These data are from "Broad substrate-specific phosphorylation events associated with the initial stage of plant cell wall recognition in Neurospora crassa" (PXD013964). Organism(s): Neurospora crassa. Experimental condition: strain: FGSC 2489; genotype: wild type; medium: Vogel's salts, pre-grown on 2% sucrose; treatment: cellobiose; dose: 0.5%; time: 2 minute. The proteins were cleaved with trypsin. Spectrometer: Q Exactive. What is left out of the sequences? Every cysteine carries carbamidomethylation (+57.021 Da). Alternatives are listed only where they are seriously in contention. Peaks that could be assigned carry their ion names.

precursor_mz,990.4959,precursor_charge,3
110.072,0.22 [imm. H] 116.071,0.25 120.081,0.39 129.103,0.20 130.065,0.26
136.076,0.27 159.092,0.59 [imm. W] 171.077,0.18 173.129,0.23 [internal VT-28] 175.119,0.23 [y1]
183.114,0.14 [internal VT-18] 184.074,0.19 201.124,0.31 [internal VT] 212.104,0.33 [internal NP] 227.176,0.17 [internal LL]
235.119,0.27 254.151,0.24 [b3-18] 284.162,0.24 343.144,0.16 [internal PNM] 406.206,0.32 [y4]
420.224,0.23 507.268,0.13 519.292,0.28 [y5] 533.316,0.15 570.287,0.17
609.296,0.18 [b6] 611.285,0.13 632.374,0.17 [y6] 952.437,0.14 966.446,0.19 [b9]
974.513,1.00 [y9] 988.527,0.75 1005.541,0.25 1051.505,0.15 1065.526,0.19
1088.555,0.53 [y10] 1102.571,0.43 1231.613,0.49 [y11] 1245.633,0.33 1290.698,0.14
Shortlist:
1. GTLE[Methyl]GHNGWVTSLATSLE[Methyl]NPNMLLSGSR	0.35